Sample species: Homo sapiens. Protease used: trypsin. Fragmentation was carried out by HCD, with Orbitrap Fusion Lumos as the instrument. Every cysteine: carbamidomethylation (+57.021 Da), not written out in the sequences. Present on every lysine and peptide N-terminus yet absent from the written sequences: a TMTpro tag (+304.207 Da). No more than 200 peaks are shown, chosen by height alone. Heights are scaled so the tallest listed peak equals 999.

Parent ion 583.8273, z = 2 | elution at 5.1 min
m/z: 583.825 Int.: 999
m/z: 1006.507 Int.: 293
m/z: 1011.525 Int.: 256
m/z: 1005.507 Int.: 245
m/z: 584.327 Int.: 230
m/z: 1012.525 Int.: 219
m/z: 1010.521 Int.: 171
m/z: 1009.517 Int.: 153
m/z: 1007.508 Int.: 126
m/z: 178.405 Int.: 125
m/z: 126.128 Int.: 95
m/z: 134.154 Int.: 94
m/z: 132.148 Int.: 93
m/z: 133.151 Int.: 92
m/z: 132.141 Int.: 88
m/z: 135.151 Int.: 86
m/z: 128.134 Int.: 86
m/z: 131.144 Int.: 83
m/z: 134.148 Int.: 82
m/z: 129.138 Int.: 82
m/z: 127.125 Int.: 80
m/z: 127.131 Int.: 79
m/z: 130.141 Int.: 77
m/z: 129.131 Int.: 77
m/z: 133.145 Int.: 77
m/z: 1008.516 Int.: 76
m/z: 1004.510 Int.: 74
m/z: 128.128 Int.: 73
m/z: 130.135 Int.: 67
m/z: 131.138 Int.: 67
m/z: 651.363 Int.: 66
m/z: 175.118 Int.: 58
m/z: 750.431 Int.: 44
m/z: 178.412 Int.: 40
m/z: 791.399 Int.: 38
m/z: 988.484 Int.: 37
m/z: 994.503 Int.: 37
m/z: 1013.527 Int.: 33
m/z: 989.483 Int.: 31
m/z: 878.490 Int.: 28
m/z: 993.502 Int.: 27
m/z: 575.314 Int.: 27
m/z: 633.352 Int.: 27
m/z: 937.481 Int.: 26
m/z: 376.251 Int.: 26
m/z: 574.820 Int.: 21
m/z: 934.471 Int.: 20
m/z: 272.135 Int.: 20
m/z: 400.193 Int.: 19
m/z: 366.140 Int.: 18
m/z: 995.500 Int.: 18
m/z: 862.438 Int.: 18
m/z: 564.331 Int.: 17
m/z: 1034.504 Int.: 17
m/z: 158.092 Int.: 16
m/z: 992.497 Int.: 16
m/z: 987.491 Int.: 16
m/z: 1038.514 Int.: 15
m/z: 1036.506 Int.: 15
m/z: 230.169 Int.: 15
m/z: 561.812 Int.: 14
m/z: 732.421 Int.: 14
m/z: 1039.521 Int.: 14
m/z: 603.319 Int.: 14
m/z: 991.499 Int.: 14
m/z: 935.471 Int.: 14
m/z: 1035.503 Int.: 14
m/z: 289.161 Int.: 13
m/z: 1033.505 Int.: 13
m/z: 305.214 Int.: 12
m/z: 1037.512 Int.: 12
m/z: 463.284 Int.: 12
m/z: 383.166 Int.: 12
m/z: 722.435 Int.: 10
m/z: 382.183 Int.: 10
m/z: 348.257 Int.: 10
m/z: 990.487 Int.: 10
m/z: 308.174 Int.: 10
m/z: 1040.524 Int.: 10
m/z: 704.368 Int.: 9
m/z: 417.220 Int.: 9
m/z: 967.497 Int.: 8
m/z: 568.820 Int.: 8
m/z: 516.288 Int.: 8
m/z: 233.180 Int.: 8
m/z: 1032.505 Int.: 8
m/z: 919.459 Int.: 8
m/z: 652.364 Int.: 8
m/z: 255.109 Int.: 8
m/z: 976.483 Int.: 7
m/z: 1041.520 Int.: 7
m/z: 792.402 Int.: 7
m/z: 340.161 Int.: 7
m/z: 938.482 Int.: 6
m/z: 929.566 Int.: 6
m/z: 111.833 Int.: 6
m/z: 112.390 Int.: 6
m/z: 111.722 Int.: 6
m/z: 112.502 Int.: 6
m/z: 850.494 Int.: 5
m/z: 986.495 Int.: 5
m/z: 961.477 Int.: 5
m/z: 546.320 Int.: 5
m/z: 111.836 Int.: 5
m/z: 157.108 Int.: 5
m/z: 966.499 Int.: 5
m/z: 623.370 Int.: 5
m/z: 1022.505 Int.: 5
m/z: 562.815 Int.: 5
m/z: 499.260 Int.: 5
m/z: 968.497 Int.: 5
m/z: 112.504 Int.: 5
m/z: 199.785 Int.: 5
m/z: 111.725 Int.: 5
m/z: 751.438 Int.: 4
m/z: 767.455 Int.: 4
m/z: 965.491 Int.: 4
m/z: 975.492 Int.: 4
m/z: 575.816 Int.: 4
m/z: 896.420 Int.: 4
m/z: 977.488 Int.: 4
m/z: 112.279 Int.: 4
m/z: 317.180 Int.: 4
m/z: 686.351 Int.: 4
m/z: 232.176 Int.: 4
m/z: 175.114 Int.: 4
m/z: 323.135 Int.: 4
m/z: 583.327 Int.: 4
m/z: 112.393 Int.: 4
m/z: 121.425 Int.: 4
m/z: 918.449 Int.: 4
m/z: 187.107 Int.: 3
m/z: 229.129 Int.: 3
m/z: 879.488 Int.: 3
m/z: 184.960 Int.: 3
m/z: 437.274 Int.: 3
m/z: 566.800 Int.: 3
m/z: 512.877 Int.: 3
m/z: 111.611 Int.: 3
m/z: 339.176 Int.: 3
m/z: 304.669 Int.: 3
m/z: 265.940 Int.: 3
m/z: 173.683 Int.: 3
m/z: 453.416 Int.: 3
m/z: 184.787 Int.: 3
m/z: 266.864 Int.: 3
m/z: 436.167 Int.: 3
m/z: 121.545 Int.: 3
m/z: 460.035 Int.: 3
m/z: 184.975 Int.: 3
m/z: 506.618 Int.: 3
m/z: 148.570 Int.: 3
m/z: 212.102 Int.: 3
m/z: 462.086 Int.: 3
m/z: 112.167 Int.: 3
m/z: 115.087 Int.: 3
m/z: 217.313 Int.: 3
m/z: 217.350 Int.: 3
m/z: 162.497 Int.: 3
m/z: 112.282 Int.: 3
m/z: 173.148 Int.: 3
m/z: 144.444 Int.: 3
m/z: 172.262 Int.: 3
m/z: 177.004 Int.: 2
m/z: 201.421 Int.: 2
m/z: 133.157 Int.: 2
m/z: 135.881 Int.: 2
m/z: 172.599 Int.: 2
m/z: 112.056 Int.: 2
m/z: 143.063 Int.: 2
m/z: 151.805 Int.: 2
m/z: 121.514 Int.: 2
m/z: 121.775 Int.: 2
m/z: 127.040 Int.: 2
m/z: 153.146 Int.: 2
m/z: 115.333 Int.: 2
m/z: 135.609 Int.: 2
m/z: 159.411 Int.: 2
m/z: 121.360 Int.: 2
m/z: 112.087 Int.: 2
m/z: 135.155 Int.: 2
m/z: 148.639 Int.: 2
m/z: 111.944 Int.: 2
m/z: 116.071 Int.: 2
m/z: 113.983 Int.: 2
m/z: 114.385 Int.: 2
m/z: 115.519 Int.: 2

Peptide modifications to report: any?
No, none.

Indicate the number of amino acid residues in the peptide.
Number of residues: 8.

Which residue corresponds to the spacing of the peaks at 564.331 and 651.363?
The match is serine (S): gap 87.032, residue mass 87.032.

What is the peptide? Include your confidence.
1. ASTSVQNR (firm)

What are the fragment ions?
{"112.09": "imm(R-NH3)", "126.13": "reporter ion", "127.13": "reporter ion", "127.13": "reporter ion", "128.13": "reporter ion", "128.13": "reporter ion", "129.13": "reporter ion", "129.14": "reporter ion", "130.14": "reporter ion", "130.14": "reporter ion", "131.14": "reporter ion", "131.14": "reporter ion", "132.14": "reporter ion", "132.15": "reporter ion", "133.15": "reporter ion", "133.15": "reporter ion", "133.16": "reporter ion", "134.15": "reporter ion", "134.15": "reporter ion", "135.15": "reporter ion", "135.16": "reporter ion", "157.11": "y1-H2O", "158.09": "y1-NH3", "175.12": "y1", "272.14": "y2-NH3", "289.16": "y2", "305.21": "cleaved tag", "348.26": "a1", "376.25": "b1", "400.19": "y3-NH3", "417.22": "y3", "463.28": "b2", "499.26": "y4-NH3", "516.29": "y4", "546.32": "b3-H2O", "564.33": "b3", "574.82": "precursor-H2O++", "575.31": "precursor-NH3++", "575.82": "precursor-NH3++ isotope", "583.83": "precursor++", "584.33": "precursor++ isotope", "603.32": "y5", "623.37": "a4", "633.35": "b4-H2O", "651.36": "b4", "652.36": "b4 isotope", "686.35": "y6-H2O", "704.37": "y6", "722.44": "a5", "732.42": "b5-H2O", "750.43": "b5", "751.44": "b5 isotope", "791.40": "y7", "792.40": "y7 isotope", "850.49": "a6", "878.49": "b6", "879.49": "b6 isotope"}

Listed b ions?
b1, b2, b3, b4, b5 and b6.